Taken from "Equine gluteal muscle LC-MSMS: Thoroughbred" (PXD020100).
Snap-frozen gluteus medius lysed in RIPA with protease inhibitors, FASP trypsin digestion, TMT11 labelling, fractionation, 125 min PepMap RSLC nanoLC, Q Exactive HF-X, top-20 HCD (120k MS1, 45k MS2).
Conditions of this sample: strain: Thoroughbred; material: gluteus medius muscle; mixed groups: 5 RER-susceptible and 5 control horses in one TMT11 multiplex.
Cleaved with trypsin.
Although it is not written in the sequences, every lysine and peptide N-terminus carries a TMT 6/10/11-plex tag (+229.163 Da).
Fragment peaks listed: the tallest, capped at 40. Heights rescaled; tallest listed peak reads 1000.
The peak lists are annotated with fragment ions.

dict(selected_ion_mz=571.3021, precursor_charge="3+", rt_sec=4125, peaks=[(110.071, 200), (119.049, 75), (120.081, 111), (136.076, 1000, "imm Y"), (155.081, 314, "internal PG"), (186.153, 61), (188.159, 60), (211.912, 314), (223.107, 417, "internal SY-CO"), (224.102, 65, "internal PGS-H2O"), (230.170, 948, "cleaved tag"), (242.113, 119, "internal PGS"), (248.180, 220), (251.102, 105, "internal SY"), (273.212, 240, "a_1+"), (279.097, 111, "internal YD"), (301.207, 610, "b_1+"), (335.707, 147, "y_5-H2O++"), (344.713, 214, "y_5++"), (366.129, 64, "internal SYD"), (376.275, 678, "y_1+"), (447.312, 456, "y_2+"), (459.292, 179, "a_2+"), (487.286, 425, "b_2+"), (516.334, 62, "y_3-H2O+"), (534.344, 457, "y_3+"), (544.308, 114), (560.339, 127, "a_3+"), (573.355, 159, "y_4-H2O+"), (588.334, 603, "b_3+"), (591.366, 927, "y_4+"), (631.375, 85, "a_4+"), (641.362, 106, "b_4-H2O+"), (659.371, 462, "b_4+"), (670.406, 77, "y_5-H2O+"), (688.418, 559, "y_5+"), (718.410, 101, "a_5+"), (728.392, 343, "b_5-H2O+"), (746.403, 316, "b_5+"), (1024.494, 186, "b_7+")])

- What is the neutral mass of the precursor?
  1710.884 Da, calculated as (m/z − 1.00728) × 3.

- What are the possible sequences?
  AWTASYDPGSAK
Match probability: 99%

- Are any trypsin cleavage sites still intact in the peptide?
  Zero.

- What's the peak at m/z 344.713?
  The peak at m/z 344.713 is y_5++: the last 5 residues (PGSAK), charge 2+.